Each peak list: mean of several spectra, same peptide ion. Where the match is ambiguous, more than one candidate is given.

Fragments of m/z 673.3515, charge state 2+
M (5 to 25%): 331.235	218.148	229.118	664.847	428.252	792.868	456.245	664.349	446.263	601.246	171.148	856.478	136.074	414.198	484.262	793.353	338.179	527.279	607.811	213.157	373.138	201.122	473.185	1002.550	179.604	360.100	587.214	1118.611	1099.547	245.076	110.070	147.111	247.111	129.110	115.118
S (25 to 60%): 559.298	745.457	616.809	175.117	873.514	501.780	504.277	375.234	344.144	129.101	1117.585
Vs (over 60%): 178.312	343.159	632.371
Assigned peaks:
immonium R 129.110
y1 175.117
a2 201.122
b2 229.118
DE internal 245.076
b3 344.144
DDE internal 360.100
DEQ internal 373.138
y3 375.234
y7-H2O++ 428.252
b4 473.185
y8++ 501.780
y4 504.277
y9++ 559.298
b5 601.246
y10-H2O++ 607.811
y10++ 616.809
y5 632.371
parent-H2O++ 664.349
parent-H2O++ iso1 664.847
y6 745.457
y7-NH3 856.478
y7 873.514
y8 1002.550
y9 1117.585
Suggested sequence: LDDEQLKESIR
Confidence: very strong
PTMs: none
Formula: C56H96N16O22
Monoisotopic mass: 1344.6885 Da
Share of listed intensity explained: 58%
Source protein: D-3-phosphoglycerate dehydrogenase (serA, P0A9T0)
Organism: Escherichia coli
Order not fixed by the main ion series: S9-I10

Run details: Species sampled: Escherichia coli. The peptide ions were fragmented by HCD.